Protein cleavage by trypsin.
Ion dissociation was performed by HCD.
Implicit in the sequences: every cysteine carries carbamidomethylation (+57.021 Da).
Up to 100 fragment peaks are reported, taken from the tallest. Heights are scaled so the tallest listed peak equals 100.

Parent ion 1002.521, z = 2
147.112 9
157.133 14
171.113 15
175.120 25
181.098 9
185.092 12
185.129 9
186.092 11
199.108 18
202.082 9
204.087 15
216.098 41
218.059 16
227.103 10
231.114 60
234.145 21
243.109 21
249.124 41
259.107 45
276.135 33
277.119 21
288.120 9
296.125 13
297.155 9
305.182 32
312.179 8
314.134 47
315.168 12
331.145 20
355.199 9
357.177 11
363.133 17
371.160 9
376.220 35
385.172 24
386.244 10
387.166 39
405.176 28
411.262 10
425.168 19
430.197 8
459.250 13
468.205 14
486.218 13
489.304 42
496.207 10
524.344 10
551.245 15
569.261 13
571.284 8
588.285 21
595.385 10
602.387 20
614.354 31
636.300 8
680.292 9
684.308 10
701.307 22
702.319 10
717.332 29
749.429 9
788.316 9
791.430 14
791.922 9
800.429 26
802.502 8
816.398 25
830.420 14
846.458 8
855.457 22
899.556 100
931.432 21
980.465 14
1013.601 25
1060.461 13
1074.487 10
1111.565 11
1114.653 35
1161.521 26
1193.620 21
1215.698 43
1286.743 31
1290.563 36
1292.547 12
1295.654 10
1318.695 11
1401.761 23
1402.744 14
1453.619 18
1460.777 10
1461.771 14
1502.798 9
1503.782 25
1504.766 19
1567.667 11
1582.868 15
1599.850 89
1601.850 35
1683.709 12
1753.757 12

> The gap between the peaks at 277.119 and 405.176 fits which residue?
Observed difference: 128.057. Matching residue: glutamine (Q). Residue mass: 128.059.

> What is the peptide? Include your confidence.
1. EFQPTDATTNPSLILAASK | 99%

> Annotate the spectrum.
m/z 147.112: y1
m/z 234.145: y2
m/z 305.182: y3
m/z 376.220: y4
m/z 489.304: y5
m/z 602.387: y6
m/z 802.502: y8
m/z 899.556: y9
m/z 1013.601: y10
m/z 1114.653: y11
m/z 1215.698: y12
m/z 1286.743: y13
m/z 1401.761: y14
m/z 1502.798: y15
m/z 1599.850: y16
m/z 800.429: y16++
m/z 277.119: b2
m/z 405.176: b3
m/z 791.430: y16-H2O++
m/z 791.922: y16-NH3++
m/z 855.457: y17-H2O++
m/z 259.107: b2-H2O
m/z 387.166: b3-H2O
m/z 249.124: a2
m/z 288.120: internal TDA
m/z 296.125: internal PTD-H2O
m/z 314.134: internal PTD
m/z 385.172: internal PTDA
m/z 411.262: internal PSLI
m/z 486.218: internal PTDAT
m/z 524.344: internal PSLIL
m/z 595.385: internal PSLILA

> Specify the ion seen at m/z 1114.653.
The signal at m/z 1114.653 is annotated y11: the last 11 residues (TNPSLILAASK), charge 1+.

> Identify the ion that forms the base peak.
The peak at m/z 899.556 belongs to y9, i.e. the last 9 residues (PSLILAASK), charge 1+.

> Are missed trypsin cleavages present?
No, none.

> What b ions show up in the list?
b2 and b3.